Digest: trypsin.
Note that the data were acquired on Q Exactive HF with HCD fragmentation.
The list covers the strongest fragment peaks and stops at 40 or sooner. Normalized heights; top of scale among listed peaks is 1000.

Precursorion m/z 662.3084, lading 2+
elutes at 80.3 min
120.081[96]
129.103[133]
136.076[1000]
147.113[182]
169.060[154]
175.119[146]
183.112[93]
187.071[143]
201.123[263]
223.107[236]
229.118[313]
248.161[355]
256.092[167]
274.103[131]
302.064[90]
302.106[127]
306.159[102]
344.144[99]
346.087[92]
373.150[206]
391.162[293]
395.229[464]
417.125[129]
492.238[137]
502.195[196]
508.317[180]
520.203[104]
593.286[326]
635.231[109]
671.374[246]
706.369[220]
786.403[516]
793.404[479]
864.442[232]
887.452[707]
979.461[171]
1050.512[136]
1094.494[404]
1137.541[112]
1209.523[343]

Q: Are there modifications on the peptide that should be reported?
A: None to report.

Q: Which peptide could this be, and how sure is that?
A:
#1 EGSYTDYLFTK (prob. 0.99)

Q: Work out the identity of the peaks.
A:
y1 +K 147.113
y2 +T 248.161
y3 +F 395.229
y4 +L 508.317
y5 +Y 671.374
y6 +D 786.403
y7 +T 887.452
y8 +Y 1050.512
y9 +S 1137.541
b2 +EG 187.071
b3 +S 274.103
y1-H2O 129.103
b2-H2O 169.060
b3-H2O 256.092
b5-H2O 520.203
b6-H2O 635.231
imm F 120.081
imm Y 136.076